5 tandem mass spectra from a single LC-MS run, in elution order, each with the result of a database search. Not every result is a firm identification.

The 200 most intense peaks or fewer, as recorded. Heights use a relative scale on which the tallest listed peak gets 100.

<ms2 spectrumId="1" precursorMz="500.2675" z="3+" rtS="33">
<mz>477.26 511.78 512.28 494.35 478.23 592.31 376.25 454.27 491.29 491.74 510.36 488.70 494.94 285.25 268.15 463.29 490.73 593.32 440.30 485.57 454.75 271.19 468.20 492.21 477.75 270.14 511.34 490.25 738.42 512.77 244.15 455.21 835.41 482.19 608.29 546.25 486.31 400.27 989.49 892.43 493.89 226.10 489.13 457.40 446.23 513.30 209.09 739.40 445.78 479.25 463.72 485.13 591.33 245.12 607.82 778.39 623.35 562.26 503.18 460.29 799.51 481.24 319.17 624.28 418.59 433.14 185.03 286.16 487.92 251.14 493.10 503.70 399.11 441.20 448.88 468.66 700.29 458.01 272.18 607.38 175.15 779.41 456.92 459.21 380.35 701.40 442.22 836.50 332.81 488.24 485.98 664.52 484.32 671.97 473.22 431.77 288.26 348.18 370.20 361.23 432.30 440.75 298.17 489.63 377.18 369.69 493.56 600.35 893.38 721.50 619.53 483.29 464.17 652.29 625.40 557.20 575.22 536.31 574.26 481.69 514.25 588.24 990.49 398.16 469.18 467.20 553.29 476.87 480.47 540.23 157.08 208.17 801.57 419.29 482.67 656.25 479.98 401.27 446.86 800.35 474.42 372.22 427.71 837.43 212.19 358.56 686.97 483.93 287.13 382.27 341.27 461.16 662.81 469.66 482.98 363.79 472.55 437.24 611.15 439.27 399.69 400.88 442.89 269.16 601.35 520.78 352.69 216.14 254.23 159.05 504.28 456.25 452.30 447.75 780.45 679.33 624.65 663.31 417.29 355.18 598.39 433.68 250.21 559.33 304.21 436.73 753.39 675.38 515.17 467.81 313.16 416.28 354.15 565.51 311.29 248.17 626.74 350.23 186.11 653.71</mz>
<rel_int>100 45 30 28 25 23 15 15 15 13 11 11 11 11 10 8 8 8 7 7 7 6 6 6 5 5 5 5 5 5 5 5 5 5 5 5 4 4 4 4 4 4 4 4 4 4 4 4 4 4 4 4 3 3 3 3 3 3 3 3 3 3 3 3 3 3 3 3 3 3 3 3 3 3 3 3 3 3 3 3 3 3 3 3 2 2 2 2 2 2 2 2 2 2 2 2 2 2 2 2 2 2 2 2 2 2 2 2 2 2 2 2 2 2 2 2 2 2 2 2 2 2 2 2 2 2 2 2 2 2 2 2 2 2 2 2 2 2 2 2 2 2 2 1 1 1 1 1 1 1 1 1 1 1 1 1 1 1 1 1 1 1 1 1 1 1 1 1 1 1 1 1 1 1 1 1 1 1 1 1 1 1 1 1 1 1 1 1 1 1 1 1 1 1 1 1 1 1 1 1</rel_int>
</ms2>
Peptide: KRPKPGGWN(deam)TGGSR
Confidence in the match: 99%
Mods: deamidation on N9; Mass error: +0.4 ppm
Peak labels:
ion	m/z
y1	175.15
y3	319.17
y4	376.25
y5	477.26
y6	592.31
y7	778.39
y8	835.41
y9	892.43
y10	989.49
b2	285.25
b4	510.36
b5	607.38
b6	664.52
b7	721.50
b8^2	454.27
b9^2	511.78
b2-NH3	268.15
precursor-H2O^3	494.35
y4 iso1	377.18
b4 iso1	511.34
y6 iso1	593.32
y8 iso1	836.50
y9 iso1	893.38
y10 iso1	990.49

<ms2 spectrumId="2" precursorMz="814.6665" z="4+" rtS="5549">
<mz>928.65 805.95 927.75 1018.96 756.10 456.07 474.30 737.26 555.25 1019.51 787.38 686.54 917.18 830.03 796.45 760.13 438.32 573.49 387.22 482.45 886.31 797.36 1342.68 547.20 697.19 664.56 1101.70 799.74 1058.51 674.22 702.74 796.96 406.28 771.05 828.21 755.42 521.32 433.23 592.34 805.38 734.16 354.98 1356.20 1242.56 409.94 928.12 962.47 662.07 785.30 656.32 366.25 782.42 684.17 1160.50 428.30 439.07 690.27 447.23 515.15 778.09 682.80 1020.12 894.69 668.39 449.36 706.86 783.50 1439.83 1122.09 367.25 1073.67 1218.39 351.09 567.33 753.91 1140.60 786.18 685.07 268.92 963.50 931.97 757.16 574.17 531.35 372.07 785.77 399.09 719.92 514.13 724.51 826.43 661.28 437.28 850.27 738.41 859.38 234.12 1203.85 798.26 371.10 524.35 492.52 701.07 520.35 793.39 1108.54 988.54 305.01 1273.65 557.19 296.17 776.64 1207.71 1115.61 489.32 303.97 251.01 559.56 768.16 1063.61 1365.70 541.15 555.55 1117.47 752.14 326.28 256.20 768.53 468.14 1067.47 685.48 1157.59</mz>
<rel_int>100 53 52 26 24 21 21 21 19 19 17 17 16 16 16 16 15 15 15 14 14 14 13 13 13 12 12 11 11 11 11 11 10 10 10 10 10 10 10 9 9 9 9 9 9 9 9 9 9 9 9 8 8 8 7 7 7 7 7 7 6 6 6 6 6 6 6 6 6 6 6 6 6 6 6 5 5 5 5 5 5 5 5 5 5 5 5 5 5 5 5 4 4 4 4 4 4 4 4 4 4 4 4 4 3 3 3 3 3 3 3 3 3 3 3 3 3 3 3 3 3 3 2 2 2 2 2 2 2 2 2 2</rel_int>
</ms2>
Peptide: M(ox)YPFQIHSIALSTFASLIGPFGGFFASGFK isolated at M+1
Confidence in the match: 90%
Mods: oxidation on M1
Peak labels:
ion	m/z
y4	438.32
y6	656.32
b4	555.25
b6	796.45
b17^2	962.47
b18^2	1018.96
b9-H2O	1115.61

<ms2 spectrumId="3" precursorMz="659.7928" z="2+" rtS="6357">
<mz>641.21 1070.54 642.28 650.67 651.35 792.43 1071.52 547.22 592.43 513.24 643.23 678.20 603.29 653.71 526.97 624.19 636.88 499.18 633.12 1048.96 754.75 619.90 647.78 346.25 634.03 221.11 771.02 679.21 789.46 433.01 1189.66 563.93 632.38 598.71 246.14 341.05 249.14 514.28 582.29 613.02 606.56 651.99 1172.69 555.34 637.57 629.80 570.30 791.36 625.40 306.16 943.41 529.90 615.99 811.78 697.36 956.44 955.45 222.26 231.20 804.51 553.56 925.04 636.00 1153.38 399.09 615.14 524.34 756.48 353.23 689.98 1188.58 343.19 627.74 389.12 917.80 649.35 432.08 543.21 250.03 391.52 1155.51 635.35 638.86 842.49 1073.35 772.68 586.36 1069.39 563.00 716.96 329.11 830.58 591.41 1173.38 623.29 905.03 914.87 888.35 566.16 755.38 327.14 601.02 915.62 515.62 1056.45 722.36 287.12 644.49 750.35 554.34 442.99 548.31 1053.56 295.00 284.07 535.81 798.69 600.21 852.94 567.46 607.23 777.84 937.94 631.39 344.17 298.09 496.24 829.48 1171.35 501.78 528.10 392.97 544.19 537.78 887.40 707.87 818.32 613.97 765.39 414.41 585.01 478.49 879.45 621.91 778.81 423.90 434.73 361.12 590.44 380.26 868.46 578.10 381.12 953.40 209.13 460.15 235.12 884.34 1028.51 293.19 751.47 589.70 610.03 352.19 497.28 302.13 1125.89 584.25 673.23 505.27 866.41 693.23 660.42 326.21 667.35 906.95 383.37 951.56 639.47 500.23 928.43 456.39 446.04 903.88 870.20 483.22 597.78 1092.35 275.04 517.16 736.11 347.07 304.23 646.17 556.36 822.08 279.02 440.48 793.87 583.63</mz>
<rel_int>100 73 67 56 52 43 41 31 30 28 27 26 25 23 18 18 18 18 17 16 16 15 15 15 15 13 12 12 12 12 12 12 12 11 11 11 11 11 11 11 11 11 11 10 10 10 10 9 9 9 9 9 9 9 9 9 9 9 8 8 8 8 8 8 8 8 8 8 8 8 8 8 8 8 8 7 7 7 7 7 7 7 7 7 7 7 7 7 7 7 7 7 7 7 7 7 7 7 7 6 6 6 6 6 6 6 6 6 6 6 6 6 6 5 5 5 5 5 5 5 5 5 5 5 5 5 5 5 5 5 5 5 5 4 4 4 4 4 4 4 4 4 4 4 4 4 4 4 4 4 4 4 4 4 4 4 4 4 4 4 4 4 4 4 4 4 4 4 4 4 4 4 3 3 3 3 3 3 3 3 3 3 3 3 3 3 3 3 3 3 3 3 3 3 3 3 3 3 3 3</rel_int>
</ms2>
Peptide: FTDYNMDWVK
Confidence in the match: 99%
Mods: none; Mass error: +0.8 ppm
Peak labels:
ion	m/z
y2	246.14
y4	547.22
y5	678.20
y6	792.43
y7	955.45
y8	1070.54
b2	249.14
b5	641.21
b8	1073.35
b2-H2O	231.20
b5-NH3	624.19
a2	221.11
a4	499.18
b4 or y8-H2O^2	526.97
precursor-H2O^2	650.67
y4 iso1	548.31
y5 iso1	679.21
y8 iso1	1071.52

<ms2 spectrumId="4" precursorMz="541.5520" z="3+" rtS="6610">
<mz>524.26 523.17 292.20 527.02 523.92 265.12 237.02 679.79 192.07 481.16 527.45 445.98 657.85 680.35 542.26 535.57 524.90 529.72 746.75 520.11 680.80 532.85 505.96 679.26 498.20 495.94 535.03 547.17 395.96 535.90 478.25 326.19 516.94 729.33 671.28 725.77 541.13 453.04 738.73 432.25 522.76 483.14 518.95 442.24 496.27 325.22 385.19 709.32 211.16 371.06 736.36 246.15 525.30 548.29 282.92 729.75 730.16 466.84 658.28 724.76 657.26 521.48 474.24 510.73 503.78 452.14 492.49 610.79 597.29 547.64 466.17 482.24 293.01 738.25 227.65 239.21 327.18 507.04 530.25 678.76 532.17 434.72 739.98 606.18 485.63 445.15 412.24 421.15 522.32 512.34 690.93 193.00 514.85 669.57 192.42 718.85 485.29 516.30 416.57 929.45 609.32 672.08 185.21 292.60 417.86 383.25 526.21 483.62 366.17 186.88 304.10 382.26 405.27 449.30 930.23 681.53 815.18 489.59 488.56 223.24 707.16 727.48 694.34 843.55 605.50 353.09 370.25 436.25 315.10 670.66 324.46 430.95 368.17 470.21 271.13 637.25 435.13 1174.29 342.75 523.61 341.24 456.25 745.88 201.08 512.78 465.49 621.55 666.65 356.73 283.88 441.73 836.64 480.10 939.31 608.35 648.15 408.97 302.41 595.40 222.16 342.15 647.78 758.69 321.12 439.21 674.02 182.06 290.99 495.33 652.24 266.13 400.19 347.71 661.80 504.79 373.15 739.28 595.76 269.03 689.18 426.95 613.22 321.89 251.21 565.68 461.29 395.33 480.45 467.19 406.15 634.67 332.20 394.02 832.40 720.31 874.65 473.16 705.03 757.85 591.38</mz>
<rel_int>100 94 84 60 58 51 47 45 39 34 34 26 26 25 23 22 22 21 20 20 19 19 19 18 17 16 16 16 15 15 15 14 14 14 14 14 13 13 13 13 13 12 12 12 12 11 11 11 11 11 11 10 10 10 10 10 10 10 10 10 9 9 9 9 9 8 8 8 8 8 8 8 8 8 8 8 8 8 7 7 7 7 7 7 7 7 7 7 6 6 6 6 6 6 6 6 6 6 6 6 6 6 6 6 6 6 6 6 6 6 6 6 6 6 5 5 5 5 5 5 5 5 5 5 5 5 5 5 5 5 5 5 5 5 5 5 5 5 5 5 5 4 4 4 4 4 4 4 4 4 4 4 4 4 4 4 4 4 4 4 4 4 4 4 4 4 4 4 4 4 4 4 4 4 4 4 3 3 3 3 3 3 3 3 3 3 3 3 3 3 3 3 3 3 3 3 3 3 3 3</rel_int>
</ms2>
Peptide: unassigned

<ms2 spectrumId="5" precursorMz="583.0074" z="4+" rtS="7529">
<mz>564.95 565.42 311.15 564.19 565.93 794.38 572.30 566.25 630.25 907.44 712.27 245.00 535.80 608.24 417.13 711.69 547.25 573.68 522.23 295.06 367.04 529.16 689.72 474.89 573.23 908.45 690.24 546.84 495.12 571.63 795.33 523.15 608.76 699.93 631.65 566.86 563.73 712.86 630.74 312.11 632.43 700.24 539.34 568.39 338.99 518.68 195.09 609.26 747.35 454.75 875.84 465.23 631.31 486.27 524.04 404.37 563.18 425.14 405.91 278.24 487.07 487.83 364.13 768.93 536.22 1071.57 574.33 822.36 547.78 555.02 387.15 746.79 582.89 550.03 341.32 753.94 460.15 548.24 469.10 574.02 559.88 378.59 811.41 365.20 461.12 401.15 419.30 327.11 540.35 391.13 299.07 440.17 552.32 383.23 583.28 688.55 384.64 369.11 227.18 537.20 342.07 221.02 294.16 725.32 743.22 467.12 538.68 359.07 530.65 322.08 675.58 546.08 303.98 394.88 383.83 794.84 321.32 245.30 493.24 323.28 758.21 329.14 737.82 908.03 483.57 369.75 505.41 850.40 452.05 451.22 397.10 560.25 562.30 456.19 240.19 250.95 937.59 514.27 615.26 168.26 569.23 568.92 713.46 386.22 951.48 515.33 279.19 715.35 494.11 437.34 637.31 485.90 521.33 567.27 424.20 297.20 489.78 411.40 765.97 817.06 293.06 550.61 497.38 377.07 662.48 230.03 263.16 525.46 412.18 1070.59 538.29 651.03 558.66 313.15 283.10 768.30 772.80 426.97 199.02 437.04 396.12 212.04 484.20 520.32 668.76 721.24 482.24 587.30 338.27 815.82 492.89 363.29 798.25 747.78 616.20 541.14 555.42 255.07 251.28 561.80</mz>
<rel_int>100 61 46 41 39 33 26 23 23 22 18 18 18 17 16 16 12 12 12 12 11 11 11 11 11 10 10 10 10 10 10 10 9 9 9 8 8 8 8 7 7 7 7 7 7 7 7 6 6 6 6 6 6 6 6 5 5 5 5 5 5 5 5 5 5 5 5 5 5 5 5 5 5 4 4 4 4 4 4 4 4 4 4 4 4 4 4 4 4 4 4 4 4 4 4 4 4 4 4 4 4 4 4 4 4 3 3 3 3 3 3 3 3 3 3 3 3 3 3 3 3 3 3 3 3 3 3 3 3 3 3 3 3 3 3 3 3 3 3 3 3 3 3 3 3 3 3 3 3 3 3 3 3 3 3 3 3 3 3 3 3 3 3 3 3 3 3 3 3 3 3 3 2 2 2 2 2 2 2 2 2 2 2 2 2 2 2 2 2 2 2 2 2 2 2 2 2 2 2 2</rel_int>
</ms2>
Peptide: unknown

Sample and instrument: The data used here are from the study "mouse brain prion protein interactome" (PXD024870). Species: Mus musculus. Peptides were generated by digestion with trypsin. Data were collected with CID fragmentation on Orbitrap Fusion ETD. Expect fragment mass errors of up to 0.5 m/z.